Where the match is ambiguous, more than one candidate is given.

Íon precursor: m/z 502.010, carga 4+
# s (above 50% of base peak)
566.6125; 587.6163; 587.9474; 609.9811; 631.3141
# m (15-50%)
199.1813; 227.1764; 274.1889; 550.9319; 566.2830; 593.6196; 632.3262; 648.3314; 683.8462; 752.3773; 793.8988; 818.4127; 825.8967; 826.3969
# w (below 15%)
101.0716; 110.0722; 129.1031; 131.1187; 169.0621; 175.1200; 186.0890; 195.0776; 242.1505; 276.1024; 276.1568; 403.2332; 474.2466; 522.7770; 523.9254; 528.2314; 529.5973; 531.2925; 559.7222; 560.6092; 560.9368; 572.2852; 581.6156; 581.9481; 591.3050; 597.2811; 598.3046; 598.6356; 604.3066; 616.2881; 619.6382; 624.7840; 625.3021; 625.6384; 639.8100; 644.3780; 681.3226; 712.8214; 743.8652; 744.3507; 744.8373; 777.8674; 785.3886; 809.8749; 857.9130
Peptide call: ILQM[Oxidation]HANHREDIQEVR (secure)
Molecular formula: C83H137N29O27S | Calculated mass: 2003.9959 Da | Cleavages seen: 13 of 15 | Protein: Elongation factor G (fusA, A0A8S0W1Y7) | Observed mass: 2004.011 Da
Annotation: 101.0716 -> Q immonium, 110.0722 -> H immonium, 175.1200 -> y1, 199.1813 -> a2, 227.1764 -> b2, 274.1889 -> y2, 403.2332 -> y3, 522.7770 -> y8^2, 531.2925 -> y4, 550.9319 -> y13^3, 591.3050 -> y9^2, 593.6196 -> y14^3, 631.3141 -> y15^3, 639.8100 -> y10-NH3^2, 644.3780 -> y5, 648.3314 -> y10^2, 681.3226 -> b11^2, 683.8462 -> y11^2, 743.8652 -> y12-NH3^2, 752.3773 -> y12^2, 793.8988 -> y13-CH4SO^2, 825.8967 -> y13^2, 826.3969 -> y13^2 13C, 857.9130 -> b14-NH3^2

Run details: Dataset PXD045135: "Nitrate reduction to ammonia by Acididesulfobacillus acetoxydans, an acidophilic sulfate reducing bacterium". In terms of species, the sample is from Acididesulfobacillus acetoxydans. Recorded for this sample: strain: DSM 29876; material: cells; medium: anoxic basal medium with glycerol and yeast extract; time: mid-exponential phase; treatment: sulfate as electron acceptor (20 mM sulfate). The peptides result from digestion with trypsin. Setup: Orbitrap Exploris 480, HCD.